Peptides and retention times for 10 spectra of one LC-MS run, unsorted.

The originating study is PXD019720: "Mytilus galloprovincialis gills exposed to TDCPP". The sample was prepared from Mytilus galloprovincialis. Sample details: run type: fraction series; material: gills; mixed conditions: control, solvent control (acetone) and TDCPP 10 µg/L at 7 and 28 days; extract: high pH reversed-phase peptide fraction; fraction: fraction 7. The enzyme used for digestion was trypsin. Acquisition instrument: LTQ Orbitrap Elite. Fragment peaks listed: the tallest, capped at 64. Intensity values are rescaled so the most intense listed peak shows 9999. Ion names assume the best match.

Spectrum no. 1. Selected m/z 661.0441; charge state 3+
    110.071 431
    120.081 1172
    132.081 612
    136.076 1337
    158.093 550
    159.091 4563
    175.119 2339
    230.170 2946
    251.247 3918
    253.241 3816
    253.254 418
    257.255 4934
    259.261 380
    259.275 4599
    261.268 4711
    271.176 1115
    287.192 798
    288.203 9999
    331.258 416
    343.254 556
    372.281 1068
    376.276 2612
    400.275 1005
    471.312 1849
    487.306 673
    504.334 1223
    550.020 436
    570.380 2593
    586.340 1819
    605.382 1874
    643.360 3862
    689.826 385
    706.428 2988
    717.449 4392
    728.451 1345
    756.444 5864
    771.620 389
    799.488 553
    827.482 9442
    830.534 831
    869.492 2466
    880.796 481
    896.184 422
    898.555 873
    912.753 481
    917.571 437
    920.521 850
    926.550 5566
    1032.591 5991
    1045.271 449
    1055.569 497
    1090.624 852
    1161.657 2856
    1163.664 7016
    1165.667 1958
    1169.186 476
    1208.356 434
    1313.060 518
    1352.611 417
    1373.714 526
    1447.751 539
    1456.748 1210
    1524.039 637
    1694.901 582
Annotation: 376.28 y1 +K(tmt), 504.33 y2 +Q, 605.38 y3 +T, 706.43 y4 +T, 869.49 y5 +Y, 1055.57 y6 +W, 343.25 b1 +(tmt)-I, 400.28 b2 +G, 471.31 b3 +A, 586.34 b4 +D, 643.36 b5 +G, 756.44 b6 +L, 827.48 b7 +A, 926.55 b8 +V, 487.31 y2-NH3, 372.28 a2, 728.45 a6, 799.49 a7, 898.56 a8, 136.08 immonium Y, 159.09 immonium W, 230.17 intact tag
Peptide candidates:
#1 (tmt)-IGADGLAVWYTTQK(tmt) - 99%
RT (min): 170.6

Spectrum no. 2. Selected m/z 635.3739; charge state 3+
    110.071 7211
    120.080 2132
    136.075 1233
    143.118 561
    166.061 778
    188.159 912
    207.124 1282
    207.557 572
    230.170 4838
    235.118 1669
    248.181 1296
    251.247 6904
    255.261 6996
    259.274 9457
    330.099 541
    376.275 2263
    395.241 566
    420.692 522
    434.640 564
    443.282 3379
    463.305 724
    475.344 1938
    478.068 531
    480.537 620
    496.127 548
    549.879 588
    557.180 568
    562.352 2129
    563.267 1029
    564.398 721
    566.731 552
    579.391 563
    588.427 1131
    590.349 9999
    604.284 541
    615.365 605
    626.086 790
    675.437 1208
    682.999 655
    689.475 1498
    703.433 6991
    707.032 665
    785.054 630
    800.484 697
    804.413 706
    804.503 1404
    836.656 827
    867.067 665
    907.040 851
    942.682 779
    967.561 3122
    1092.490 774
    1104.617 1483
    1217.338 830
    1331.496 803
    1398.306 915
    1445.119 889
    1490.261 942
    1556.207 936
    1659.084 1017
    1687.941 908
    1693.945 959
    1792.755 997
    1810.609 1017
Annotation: 376.28 y1 +K(tmt), 475.34 y2 +V, 588.43 y3 +I, 689.48 y4 +T, 804.50 y5 +D, 967.56 y6 +Y, 1104.62 y7 +H, 443.28 b2 +(tmt)-VN, 590.35 b3 +F, 703.43 b4 +L, 800.48 b5 +P, 562.35 a3, 675.44 a4, 207.12 PH-CO internal, 235.12 PH internal, 110.07 immonium H, 120.08 immonium F, 136.08 immonium Y, 230.17 intact tag
Peptide candidates:
#1 (tmt)-VNFLPHYDTIVK(tmt) - 99%
RT (min): 142.4

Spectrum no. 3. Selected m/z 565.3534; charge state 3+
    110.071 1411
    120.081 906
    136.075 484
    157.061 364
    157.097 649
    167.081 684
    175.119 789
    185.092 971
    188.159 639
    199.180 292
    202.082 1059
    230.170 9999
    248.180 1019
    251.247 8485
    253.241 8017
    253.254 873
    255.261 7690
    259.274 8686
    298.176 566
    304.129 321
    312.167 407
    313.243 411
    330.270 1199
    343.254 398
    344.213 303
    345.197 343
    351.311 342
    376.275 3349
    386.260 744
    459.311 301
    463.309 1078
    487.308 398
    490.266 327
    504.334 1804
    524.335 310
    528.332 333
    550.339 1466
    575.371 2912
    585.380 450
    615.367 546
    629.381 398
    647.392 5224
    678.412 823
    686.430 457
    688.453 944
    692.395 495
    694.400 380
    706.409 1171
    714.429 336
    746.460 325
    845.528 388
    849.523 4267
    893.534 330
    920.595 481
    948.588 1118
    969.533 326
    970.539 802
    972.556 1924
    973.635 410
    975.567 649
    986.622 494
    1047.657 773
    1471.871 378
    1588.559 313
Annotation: 376.28 y1 +K(tmt), 463.31 y2 +S, 550.34 y3 +S, 647.39 y4 +P, 746.46 y5 +V, 845.53 y6 +V, 849.52 b3 +(tmt)-K(tmt)FD, 948.59 b4 +V, 1047.66 b5 +V, 524.34 b5^2+, 629.38 y4-H2O, 920.60 a4, 120.08 immonium F, 230.17 intact tag
Peptide candidates:
#1 (tmt)-K(tmt)FDVVPSSK(tmt) - 99%
RT (min): 99.2

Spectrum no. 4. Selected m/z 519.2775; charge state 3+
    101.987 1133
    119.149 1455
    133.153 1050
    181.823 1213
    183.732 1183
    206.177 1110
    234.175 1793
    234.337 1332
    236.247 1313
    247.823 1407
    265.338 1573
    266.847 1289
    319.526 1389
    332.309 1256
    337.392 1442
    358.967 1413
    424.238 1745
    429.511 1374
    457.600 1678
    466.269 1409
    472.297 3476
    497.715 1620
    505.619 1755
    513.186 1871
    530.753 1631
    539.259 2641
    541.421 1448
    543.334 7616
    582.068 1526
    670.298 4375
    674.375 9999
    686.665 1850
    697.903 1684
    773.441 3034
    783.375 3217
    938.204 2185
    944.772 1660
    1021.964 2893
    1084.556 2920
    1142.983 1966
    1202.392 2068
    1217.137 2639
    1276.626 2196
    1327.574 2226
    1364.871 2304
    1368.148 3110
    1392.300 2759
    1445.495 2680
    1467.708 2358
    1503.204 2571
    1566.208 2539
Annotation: 539.26 y4, 670.30 y5 +M, 783.38 y6 +L, 472.30 b2 +(tmt)-EL, 543.33 b3 +A, 674.38 b4 +M, 773.44 b5 +V
Peptide candidates:
#1 (tmt)-ELAMVLMSYNR - 99%
RT (min): 169.8

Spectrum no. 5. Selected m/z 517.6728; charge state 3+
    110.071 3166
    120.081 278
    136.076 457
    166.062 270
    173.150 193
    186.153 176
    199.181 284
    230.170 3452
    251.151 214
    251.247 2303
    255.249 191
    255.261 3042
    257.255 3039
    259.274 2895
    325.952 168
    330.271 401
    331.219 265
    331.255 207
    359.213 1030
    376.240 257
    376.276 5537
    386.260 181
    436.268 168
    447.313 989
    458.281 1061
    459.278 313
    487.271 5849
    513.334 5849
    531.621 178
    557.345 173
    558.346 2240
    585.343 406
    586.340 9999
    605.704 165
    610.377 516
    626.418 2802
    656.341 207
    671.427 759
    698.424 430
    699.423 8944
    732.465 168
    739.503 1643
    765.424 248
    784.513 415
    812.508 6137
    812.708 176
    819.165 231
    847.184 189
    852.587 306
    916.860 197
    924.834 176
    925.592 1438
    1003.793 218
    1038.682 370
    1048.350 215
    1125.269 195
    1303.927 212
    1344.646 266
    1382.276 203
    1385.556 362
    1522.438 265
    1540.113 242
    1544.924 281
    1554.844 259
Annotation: 376.28 y1 +K(tmt), 513.33 y2 +H, 626.42 y3 +L, 739.50 y4 +L, 852.59 y5 +L, 359.21 b1 +(tmt)-E, 487.27 b2 +Q, 586.34 b3 +V, 699.42 b4 +I, 812.51 b5 +L, 925.59 b6 +L, 1038.68 b7 +L, 331.22 a1, 459.28 a2, 558.35 a3, 671.43 a4, 784.51 a5, 251.15 LH internal, 110.07 immonium H, 230.17 intact tag
Peptide candidates:
#1 (tmt)-EQVILLLHK(tmt) - 99%
RT (min): 132.5

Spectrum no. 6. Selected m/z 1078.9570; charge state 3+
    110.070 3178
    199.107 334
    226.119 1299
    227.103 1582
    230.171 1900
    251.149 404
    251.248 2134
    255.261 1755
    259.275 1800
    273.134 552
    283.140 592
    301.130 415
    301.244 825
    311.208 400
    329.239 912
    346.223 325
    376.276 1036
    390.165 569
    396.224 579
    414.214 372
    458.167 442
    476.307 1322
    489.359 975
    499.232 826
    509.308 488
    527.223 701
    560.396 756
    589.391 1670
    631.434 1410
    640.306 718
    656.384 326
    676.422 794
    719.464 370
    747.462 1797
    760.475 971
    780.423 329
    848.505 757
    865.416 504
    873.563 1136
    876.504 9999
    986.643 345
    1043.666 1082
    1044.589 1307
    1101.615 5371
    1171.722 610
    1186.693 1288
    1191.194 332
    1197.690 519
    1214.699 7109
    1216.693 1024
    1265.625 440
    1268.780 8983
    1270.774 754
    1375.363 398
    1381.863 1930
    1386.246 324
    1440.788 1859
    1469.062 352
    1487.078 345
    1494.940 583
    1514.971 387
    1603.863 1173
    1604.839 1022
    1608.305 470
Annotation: 376.28 y1 +K(tmt), 489.36 y2 +I, 560.40 y3 +A, 631.43 y4 +A, 760.48 y5 +E, 873.56 y6 +L, 986.64 y7 +I, 1043.67 y8 +G, 1171.72 y9 +Q, 1268.78 y10 +P, 1381.86 y11 +I, 1494.94 y12 +I, 329.24 b1 +(tmt)-V, 476.31 b2 +F, 589.39 b3 +I, 676.42 b4 +S, 747.46 b5 +A, 876.50 b6 +E, 1044.59 b8 +PA, 1101.62 b9 +G, 1214.70 b10 +L, 1440.79 b12 +PE, 1603.86 b13 +Y, 301.24 a1, 719.46 a5, 848.51 a6, 199.11 EP-CO internal, 226.12 PQ internal, 227.10 EP internal, 251.15 HI internal, 273.13 YH-CO internal, 283.14 PQG internal, 301.13 YH internal, 390.17 PEY internal, 396.22 IPQG internal, 414.21 YHI internal, 509.31 PQGIL internal, 527.22 PEYH internal, 640.31 PEYHI internal, 110.07 immonium H, 230.17 intact tag
Peptide candidates:
#1 (tmt)-VFISAEPAGLPEYHIIPQGILEAAIK(tmt) - 99%
RT (min): 215.6

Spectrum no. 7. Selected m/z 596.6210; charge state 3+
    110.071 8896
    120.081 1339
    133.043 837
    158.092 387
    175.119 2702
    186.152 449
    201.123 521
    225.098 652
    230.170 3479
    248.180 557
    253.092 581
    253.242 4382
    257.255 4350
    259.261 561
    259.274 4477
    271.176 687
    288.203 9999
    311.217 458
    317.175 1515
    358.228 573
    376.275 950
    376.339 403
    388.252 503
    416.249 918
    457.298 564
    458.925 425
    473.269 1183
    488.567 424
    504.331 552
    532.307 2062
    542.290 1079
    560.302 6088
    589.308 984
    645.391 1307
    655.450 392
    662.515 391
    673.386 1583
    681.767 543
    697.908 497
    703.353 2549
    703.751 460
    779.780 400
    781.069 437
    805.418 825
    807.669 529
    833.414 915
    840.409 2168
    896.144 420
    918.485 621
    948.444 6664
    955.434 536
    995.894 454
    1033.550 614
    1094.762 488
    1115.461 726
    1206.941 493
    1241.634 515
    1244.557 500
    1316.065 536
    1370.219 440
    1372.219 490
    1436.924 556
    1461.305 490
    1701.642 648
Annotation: 175.12 y1 +R, 288.20 y2 +I, 589.31 y4 +WD, 703.35 y5 +N, 840.41 y6 +H, 955.43 y7 +D, 1115.46 y8 +C(cam), 416.25 b1 +(tmt)-W, 473.27 b2 +G, 560.30 b3 +S, 673.39 b4 +I, 833.41 b5 +C(cam), 948.44 b6 +D, 158.09 y1-NH3, 271.18 y2-NH3, 542.29 b3-H2O, 388.25 a1, 532.31 a3, 645.39 a4, 805.42 a5, 201.12 SI internal, 225.10 DH-CO internal, 253.09 DH internal, 110.07 immonium H, 133.04 immonium C(cam), 230.17 intact tag
Peptide candidates:
#1 (tmt)-WGSIC(cam)DHNWDIR - 99%
RT (min): 129.0

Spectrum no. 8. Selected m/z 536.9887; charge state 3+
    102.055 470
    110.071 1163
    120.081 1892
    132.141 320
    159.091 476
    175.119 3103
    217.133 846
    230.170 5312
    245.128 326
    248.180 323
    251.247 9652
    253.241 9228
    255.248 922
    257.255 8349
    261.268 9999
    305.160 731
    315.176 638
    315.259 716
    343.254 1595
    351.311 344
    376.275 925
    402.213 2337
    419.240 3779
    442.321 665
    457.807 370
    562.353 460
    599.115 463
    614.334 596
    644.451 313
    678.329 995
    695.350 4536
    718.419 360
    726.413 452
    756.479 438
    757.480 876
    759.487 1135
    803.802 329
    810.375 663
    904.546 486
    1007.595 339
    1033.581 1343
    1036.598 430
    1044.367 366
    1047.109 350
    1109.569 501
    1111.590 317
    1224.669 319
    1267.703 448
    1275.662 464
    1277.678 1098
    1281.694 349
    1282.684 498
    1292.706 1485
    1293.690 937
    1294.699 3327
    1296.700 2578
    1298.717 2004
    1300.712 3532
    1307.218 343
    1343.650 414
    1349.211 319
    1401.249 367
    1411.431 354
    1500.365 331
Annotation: 175.12 y1 +R, 419.24 y3 +PF, 695.35 y5 +FE, 810.38 y6 +D, 343.25 b1 +(tmt)-L, 442.32 b2 +V, 457.81 b4^2+ +K(tmt)D, 305.16 y2-NH3, 402.21 y3-NH3, 678.33 y5-NH3, 315.26 a1, 102.06 immonium E, 120.08 immonium F, 230.17 intact tag
Peptide candidates:
#1 (tmt)-LVK(tmt)DFEPFR - 99%
RT (min): 133.5

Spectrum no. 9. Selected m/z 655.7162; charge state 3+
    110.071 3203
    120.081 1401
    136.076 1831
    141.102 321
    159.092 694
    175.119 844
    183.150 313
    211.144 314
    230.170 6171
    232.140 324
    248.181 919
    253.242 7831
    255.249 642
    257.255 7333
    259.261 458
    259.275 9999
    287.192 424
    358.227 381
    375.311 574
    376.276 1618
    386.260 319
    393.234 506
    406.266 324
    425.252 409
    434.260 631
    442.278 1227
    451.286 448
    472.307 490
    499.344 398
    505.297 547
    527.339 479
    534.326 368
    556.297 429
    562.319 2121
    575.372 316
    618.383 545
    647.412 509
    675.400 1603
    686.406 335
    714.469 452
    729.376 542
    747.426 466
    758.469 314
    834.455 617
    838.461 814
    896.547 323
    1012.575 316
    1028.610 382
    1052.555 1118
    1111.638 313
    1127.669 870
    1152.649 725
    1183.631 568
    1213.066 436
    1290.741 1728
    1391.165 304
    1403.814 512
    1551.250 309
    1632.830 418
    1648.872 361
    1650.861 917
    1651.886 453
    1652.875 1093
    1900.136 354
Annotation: 175.12 y1 +R, 232.14 y2 +G, 442.28 y4 +PL, 1028.61 y7 +DNK(tmt), 1127.67 y8 +V, 1290.74 y9 +Y, 1403.81 y10 +I, 287.19 b1 +(tmt)-G, 434.26 b2 +F, 562.32 b3 +Q, 675.40 b4 +I, 838.46 b5 +Y, 1052.56 b7 +VD, 425.25 y4-NH3, 896.55 y6-NH3, 406.27 a2, 534.33 a3, 647.41 a4, 686.41 VDNK(tmt) internal, 120.08 immonium F, 136.08 immonium Y, 230.17 intact tag
Peptide candidates:
#1 (tmt)-GFQIYVDNK(tmt)PLGR - 99%
RT (min): 128.5

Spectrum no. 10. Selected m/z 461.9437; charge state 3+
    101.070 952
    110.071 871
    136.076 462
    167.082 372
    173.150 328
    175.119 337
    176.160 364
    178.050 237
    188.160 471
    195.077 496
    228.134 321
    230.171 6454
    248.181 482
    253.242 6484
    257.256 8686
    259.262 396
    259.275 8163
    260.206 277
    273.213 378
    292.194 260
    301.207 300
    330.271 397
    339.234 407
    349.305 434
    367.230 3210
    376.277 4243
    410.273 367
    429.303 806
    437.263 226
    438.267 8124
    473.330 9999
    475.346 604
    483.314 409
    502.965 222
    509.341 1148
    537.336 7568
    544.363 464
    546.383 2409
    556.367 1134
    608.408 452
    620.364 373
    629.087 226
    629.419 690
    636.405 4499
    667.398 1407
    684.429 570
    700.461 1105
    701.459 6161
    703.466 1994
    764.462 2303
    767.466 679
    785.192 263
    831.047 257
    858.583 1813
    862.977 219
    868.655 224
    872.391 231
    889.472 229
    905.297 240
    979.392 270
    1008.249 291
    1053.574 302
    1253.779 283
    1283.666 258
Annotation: 376.28 y1 +K(tmt), 473.33 y2 +P, 620.36 y3 +M(ox), 367.23 b1 +(tmt)-H, 438.27 b2 +A, 537.34 b3 +V, 636.41 b4 +V, 764.46 b5 +Q, 556.37 y3-CH4SO, 684.43 y4-CH4SO, 339.23 a1, 410.27 a2, 509.34 a3, 608.41 a4, 228.13 VQ internal, 101.07 immonium Q, 110.07 immonium H, 230.17 intact tag
Peptide candidates:
#1 (tmt)-HAVVQM(ox)PK(tmt) - 99%
RT (min): 38.8